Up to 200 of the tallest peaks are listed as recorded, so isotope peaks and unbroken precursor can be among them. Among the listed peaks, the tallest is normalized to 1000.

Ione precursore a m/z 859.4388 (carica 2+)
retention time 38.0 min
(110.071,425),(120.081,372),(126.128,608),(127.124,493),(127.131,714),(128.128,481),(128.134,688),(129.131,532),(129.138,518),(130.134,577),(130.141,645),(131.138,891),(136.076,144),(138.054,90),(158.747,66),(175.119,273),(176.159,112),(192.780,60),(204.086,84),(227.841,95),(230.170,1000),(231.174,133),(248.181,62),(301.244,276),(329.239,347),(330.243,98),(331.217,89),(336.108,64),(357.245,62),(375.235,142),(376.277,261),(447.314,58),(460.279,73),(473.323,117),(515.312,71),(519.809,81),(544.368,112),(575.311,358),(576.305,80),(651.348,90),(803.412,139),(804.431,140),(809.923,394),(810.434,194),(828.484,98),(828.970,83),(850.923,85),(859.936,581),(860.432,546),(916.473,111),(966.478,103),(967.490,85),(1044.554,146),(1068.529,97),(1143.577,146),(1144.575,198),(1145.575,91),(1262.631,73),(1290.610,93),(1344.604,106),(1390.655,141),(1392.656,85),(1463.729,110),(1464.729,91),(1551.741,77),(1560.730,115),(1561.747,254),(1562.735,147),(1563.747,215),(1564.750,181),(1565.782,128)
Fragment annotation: 175.119 y1 +R; 375.235 y3 +LS; 651.348 y5 +FE; 1143.577 y8 +K(+100.02)YT; 329.239 b1 +(+229.16)-V; 460.279 b2 +M; 575.311 b3 +D; 803.412 b4 +K(+100.02); 966.478 b5 +Y; 301.244 a1; 850.923 p-NH3^2+; 120.081 imm(F); 136.076 imm(Y); 230.170 cleaved tag; 126.128 tag reporter; 127.124 tag reporter; 127.131 tag reporter; 128.128 tag reporter; 128.134 tag reporter; 129.131 tag reporter; 129.138 tag reporter; 130.134 tag reporter; 130.141 tag reporter; 131.138 tag reporter; 231.174 cleaved tag isotope; 330.243 b1 isotope; 1144.575 y8 isotope; 1145.575 y8 2nd isotope
Plausible peptides:
  (+229.16)-VMDK(+100.02)YTFELSR: 90%
Modifications: a TMT 6/10/11-plex tag on the N-terminus and succinylation on K4; Chemical formula: C74[13C]4H121N16[15N]O24S; Share of listed intensity explained: 62%; Protein match: Vitamin D-binding protein (GC, P02774); Species: Homo sapiens; Order not fixed by the main ion series: F7-E8, L9-S10

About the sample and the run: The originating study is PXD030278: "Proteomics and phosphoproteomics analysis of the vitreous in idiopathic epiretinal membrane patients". Organism of origin: Homo sapiens. The study characterizes the vitreous proteome and phosphoproteome of patients with idiopathic epiretinal membrane, compared with patients with idiopathic macular hole as controls, to find fibrosis-related biomarkers and therapeutic targets. Samples were TMT-labelled and pooled, with parallel reaction monitoring used for verification. Vitreous lysed with protease and phosphatase inhibitors, acetone-precipitated, trypsin-digested, TMT-labelled, high-pH RP fractionated into 9 fractions, IMAC phosphopeptide enrichment; nanoLC-MS/MS on Orbitrap Exploris 480 with FAIMS, DDA HCD. Experimental condition: material: vitreous humor. Digested with trypsin. Setup: Orbitrap Exploris 480, HCD.